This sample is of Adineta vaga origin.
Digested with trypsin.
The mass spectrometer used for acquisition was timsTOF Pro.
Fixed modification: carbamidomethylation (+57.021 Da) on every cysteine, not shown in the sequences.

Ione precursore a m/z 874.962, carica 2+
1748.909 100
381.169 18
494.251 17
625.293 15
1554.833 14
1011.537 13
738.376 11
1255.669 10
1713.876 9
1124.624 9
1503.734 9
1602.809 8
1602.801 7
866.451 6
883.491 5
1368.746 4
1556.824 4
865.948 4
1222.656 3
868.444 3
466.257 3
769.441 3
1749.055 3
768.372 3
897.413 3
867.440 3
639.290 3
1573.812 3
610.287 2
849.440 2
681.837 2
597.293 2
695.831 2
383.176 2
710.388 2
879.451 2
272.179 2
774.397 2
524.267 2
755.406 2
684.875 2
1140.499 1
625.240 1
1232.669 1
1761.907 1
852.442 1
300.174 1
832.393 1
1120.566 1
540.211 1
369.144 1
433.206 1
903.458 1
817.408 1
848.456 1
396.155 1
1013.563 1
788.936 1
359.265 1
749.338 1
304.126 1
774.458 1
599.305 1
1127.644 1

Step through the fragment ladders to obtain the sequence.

Precursor: m/z 874.962; charge: 2+; neutral mass: 1747.909 Da.

y series, reading in from the C-terminus, initial value water plus a proton (19.018):
y? 359.265: +340.247 = a gap, left open
y? 769.441: +410.176 = a gap, left open
y? 883.491: +114.050 = N
y? 1011.537: +128.046 = Q
y? 1124.624: +113.087 = L/I
y? 1255.669: +131.045 = M
y? 1368.746: +113.077 = L/I
y? 1554.833: +186.087 = W
Intact peptide (MH+) less the final y ion: 194.08 = a gap that fits G + H (order open)

The b series is read from the N-terminus and starts from a proton (1.007):
b? 381.169: +380.162 = a gap, left open
b? 494.251: +113.082 = L/I
b? 625.293: +131.042 = M
b? 738.376: +113.083 = L/I
b? 1140.499: +402.123 = a gap, left open
b? 1503.734: +363.235 = a gap, left open
b? 1602.801: +99.067 = V
Going from the last b ion to the whole peptide (MH+ minus water): 128.11 = K

From b 1140.499, y 769.441 and the neutral mass: 160.02 = C(+57.02)
From b 1140.499, y 359.265 and the neutral mass: 250.16 = a gap that fits H + L/I (order open)
From b 1503.734, y 359.265 and the neutral mass: 113.07 = L/I

What the steps support is (194.08 Da)WLMLQNC(250.16 Da)LVK; they leave the rest open. Each L may be isoleucine.

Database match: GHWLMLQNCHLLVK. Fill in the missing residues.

GH accounts for the 194.08 gap (calc. 194.080).
HL accounts for the 250.16 gap (calc. 250.143).
Peptide mass: 1747.901 Da (calculated).

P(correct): 99%
Assignments:
300.17 int. WL
359.27 y3+
381.17 b3+
466.26 a4+
494.25 b4+
524.27 int. CHLL
597.29 a5+
625.29 b5+
639.29 b10++
684.88 y11++
695.83 b11++
738.38 b6+
769.44 y6+
865.95 parent-H2O++
866.45 parent-H2O++ 13C
883.49 y7+
1011.54 y8+
1124.62 y9+
1140.50 b9+
1255.67 y10+
1368.75 y11+
1503.73 b12+
1554.83 y12+
1602.80 b13+
1748.91 parent+